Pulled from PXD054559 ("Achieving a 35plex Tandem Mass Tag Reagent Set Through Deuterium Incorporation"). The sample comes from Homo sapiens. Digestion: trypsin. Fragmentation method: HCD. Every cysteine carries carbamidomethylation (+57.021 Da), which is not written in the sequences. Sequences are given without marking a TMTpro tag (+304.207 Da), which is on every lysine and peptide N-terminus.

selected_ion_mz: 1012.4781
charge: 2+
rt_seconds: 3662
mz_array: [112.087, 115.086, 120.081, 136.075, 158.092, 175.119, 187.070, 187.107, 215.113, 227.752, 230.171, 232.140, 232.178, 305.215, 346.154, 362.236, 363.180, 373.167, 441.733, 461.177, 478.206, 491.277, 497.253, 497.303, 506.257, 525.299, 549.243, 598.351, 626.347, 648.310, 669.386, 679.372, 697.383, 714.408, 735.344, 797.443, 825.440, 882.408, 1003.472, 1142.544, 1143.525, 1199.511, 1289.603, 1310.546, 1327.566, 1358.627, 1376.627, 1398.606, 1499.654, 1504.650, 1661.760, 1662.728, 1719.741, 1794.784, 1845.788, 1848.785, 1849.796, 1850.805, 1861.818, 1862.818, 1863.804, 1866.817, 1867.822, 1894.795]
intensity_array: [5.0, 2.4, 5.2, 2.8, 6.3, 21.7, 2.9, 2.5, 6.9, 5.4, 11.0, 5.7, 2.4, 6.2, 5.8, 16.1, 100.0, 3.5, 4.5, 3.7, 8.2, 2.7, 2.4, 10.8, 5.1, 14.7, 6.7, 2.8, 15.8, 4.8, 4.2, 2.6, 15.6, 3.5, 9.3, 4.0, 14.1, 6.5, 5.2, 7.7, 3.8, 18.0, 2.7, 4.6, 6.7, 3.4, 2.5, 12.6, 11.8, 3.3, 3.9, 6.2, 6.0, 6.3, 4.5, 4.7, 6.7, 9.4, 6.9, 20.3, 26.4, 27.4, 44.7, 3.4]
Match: GYTAQGEMFSVADMGR (prob. 0.99)
Molecular formula: C80[13C]7H135N21[15N]2O28S2
Intensity explained: 65%
Bonds covered: 13 of 15
Neutral mass: 2022.942 Da
Order not shown by the fragments: G6-M8
Fragment matches: 363.18 y3 | 175.12 y1 | 1199.51 y11 | 362.24 b1 | 626.35 b3 | 697.38 b4 | 525.30 b2 | 825.44 b5 | 1398.61 y13 | 1499.65 y14 | 497.30 a2 | 735.34 y7 | 478.21 y4 | 1142.54 b8 | 215.11 y2-NH3 | 549.24 y5 | 1327.57 y12 | 882.41 y8 | 158.09 y1-NH3 | 1662.73 y15 | 305.22 tag ion | 346.15 y3-NH3 | 232.14 y2 | 120.08 immonium F | 1003.47 parent-H2O(2+) | 112.09 immonium R-NH3 | 648.31 y6 | 1310.55 y12-NH3 | 669.39 a4 | 797.44 a5 | 1661.76 b13 | 461.18 y4-NH3 | 373.17 internal SVAD | 1358.63 b10-H2O | 187.07 internal GE | 136.08 immonium Y | 598.35 a3 | 1289.60 b9 | 679.37 b4-H2O | 1376.63 b10 | 187.11 internal SV